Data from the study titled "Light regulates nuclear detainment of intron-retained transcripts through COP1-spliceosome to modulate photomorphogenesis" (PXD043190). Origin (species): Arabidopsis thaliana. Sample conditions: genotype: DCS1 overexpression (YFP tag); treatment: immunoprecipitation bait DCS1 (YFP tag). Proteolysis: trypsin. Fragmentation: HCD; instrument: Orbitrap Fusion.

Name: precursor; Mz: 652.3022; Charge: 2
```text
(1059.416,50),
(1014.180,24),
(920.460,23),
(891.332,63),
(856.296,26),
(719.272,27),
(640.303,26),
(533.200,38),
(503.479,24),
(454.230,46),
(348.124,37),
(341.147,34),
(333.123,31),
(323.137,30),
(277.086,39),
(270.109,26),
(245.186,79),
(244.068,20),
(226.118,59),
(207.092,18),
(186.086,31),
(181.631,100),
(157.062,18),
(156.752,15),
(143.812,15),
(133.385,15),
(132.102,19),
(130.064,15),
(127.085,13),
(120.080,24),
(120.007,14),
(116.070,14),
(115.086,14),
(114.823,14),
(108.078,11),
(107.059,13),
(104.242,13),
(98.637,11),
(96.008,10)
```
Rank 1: GQM[+15.9949]EAWDGPALL, firm, 99%
Modifications: oxidation on M3 | Error: -1.2 ppm | Stretches of unproven order: G1-Q2, E4-A5, D7-G8, P9-A10
Labelled peaks: y1 132.10, b2 186.09, internal GPA 226.12, y2 245.19, internal DGP 270.11, b3 333.12, internal DGPA 341.15, internal M[+15.9949]EA 348.12, b5 533.20, b6 719.27, b8 891.33, b10 1059.42